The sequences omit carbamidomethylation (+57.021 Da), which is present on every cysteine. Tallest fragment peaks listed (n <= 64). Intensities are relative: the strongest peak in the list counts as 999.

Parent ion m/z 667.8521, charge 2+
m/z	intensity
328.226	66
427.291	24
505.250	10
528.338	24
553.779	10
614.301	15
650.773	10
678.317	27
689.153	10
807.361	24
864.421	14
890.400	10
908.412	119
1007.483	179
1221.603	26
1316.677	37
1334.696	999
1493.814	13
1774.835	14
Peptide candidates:
1. LK[hydroxyisobutyryl]VTEGGEPYR | very likely
Chemical formula: C59H95N15O20
Theoretical neutral mass: 1333.6878 Da
Share of listed intensity explained: 92%
Bonds covered: 5 of 10
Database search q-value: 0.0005
Measured neutral mass: 1333.690 Da
Ions assigned: 678.317 [y6], 807.361 [y7], 908.412 [y8], 1007.483 [y9], 1221.603 [y10], 328.226 [b2], 427.291 [b3], 528.338 [b4], 890.400 [y8-H2O], 1334.696 [parent]

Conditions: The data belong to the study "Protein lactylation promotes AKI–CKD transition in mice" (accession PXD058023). This sample is of Mus musculus origin. Sample details: material: kidney. The digest was prepared with trypsin. Analysis was carried out on timsTOF Pro. Charge deconvolution was applied to those fragments whose charge was readable.